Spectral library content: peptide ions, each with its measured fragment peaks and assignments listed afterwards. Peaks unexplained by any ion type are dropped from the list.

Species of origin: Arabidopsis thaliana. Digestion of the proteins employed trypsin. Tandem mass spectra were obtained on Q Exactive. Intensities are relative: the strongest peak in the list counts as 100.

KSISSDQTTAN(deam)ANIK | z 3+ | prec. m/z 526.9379
<peaks>
* 129.103 : 84 y(1)-H2O
* 130.087 : 25 y(1)-NH3
* 147.113 : 37 y(1)
* 173.129 : 42 int SI-CO
* 186.088 : 22 int AN
* 187.072 : 7 int AN(deam)
* 201.124 : 14 int SI
* 216.135 : 7 b(2)
* 244.094 : 7 int DQ
* 260.196 : 19 y(2)
* 290.100 : 7 int SSD
* 301.114 : 33 int N(deam)AN
* 311.207 : 7 b(3)-H2O
* 329.219 : 25 b(3)
* 357.215 : 8 y(3)-NH3
* 372.152 : 24 int AN(deam)AN
* 374.243 : 18 y(3)
* 398.240 : 10 b(4)-H2O
* 402.198 : 11 int QTTA
* 416.249 : 8 b(4)
* 418.161 : 3 int SSDQ
* 445.278 : 61 y(4)
* 503.279 : 7 b(5)
* 560.305 : 78 y(5)
* 600.300 : 12 b(6)-H2O
* 618.311 : 62 b(6)
* 631.343 : 100 y(6)
* 732.390 : 66 y(7)
* 746.370 : 25 b(7)
* 833.439 : 18 y(8)
</peaks>
How sure: almost certain, 99%